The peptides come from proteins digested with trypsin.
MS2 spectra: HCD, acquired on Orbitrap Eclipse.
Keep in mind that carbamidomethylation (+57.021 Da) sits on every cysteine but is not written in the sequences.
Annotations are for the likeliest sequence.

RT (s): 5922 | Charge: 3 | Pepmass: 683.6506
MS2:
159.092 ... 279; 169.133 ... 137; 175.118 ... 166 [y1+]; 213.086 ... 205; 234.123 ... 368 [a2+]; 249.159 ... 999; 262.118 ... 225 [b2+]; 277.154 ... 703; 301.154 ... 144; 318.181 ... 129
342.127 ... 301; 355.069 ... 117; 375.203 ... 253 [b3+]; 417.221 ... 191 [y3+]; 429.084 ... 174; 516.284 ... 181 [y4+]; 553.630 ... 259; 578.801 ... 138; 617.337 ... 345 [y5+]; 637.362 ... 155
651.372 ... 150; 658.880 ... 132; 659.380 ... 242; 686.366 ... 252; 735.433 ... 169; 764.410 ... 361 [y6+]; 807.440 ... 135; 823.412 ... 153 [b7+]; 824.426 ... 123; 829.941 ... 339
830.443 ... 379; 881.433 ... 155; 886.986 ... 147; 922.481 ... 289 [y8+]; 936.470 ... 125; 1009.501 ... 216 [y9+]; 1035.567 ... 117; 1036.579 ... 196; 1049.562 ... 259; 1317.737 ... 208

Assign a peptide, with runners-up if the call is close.
NFLYDVAGCSGTFTVQNR
ID confidence: 0.99

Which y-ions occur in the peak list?
y1, y3, y4, y5, y6, y8 and y9.